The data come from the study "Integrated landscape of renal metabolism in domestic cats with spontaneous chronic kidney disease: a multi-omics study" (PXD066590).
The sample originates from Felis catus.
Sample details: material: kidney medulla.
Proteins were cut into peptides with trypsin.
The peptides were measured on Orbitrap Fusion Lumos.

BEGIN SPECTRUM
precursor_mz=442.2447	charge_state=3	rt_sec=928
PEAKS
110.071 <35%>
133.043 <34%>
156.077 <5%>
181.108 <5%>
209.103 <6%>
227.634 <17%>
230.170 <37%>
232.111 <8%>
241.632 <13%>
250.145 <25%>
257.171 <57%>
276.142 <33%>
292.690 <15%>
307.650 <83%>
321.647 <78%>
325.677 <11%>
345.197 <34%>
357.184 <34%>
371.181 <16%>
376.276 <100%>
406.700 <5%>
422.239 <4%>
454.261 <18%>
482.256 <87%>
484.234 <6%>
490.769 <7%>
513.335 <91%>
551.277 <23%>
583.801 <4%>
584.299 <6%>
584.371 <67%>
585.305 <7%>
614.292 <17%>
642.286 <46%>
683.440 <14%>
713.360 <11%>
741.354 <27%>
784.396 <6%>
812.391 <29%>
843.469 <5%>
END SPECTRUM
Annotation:
376.276 y_1
513.335 y_2
482.256 b_2
321.647 b_3^2
584.371 y_3
257.171 y_2^2
642.286 b_3
230.170 intact tag
110.071 imm. H
133.043 imm. C(cam)
345.197 b_1
812.391 b_5
741.354 b_4
454.261 a_2
614.292 a_3
371.181 b_4^2
292.690 y_3^2
683.440 y_4
241.632 b_2^2
713.360 a_4
490.769 y_6^2
209.103 AH internal
784.396 a_5
406.700 b_5^2
843.469 y_5
181.108 AH-CO internal
422.239 y_5^2
Assignment: [TMT6plex]-DHC[Carbamidomethyl]VAHK[TMT6plex]
Conf.: 99%
PTMs: a TMT 6/10/11-plex tag on the N-terminus, carbamidomethylation on C3 and a TMT 6/10/11-plex tag on K7; Chemical formula: C51[13C]8H95N15[15N]2O15S; Bonds covered: 6 of 6; Protein match: Cytochrome b-c1 complex subunit 6 (A0ABI8A8H2); Position in protein: 70-76; Protein's organism: Felis catus